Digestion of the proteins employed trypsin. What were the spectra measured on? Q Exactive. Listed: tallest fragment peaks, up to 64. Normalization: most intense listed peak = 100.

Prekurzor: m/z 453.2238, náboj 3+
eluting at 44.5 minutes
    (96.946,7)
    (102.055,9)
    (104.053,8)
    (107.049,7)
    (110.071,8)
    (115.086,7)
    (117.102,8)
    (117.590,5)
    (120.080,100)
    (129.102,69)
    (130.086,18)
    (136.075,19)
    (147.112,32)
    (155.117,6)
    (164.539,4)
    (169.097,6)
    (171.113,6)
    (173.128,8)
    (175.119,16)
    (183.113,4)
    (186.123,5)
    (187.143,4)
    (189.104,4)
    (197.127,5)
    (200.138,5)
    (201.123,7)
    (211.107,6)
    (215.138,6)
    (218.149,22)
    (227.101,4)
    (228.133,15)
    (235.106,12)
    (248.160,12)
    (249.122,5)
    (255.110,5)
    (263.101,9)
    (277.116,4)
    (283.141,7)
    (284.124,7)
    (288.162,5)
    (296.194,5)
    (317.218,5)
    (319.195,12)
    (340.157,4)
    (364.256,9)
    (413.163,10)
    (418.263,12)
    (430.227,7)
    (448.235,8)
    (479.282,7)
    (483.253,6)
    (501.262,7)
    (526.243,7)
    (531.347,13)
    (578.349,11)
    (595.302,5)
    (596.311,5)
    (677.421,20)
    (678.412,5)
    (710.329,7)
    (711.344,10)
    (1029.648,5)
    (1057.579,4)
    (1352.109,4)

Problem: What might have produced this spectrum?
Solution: GDKTVFDFEATK (confident, 99%)

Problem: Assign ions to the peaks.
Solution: imm(E) 102.06, imm(F) 120.08, y1-H2O 129.10, y1-NH3 130.09, y1 147.11, y2 248.16, b3-H2O 283.14, b3-NH3 284.12, y3 319.20, y4-H2O 430.23, y4 448.24, b5-H2O 483.25, b5 501.26, y5 595.30, y6 710.33